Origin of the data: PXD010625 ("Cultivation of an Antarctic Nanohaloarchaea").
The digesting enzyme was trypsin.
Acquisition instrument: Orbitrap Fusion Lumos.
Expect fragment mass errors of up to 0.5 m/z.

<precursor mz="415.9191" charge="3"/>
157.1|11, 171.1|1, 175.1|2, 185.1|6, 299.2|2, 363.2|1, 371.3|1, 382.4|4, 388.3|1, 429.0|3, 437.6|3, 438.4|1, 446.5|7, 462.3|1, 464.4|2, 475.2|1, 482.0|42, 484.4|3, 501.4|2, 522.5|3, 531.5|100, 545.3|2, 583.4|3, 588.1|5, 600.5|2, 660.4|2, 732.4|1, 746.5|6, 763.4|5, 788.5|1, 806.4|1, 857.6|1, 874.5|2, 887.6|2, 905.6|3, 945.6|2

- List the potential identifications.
  AIVAQYVLGRR
Est. probability: 0.99

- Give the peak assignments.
  175.1 (y1), 600.5 (y5), 763.4 (y6), 382.4 (y6++), 446.5 (y7++), 482.0 (y8++), 531.5 (y9++), 588.1 (y10++), 185.1 (b2), 484.4 (y4-NH3), 583.4 (y5-NH3), 746.5 (y6-NH3), 874.5 (y7-NH3), 945.6 (y8-NH3), 157.1 (a2 or y1-H2O)

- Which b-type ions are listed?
  b2.

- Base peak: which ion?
  Identity of m/z 531.5: y9++ - the last 9 residues (VAQYVLGRR), charge 2+.

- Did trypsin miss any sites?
  missed=1; after R10.

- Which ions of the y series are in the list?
  y1, y5, y6, y7, y8, y9 and y10.